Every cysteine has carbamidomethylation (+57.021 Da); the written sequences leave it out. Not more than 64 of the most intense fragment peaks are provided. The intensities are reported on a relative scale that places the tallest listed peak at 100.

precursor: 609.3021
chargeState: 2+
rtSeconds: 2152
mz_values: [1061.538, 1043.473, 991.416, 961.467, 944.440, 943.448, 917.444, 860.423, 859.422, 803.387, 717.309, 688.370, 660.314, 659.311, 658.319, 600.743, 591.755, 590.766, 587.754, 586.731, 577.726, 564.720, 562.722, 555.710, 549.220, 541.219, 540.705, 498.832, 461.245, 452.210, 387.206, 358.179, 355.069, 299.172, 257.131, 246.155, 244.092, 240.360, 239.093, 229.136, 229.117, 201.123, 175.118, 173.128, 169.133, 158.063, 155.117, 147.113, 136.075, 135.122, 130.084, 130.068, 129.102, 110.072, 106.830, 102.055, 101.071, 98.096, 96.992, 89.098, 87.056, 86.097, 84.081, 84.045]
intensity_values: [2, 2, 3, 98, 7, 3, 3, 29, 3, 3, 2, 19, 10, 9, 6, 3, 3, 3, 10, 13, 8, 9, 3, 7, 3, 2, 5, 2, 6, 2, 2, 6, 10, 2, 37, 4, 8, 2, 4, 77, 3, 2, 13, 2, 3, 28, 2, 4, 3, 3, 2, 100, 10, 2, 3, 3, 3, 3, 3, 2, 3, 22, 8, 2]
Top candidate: [Delta:H(2)C(2)]-MVTGDNINTAR (likely, 80%) / anything else (long shot, 20%)
Precursor neutral mass: 1216.590 Da
Annotated peaks: y1 (175.118); y2 (246.155); y4 (461.245); y6 (688.370); y7 (803.387); y8 (860.423); y9 (961.467); b1 (158.063); b2 (257.131); b3 (358.179); b10 (1043.473); y9-H2O (943.448); y9-NH3 (944.440); a1 (130.068); a2 (229.136); internal VT-CO (173.128); internal VT (201.123); immonium L/I (86.097); immonium N (87.056)

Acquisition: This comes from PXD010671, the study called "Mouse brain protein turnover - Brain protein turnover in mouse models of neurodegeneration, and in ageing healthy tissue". Origin (species): Mus musculus. The sample was digested using trypsin. Spectra were recorded on Q Exactive using HCD fragmentation.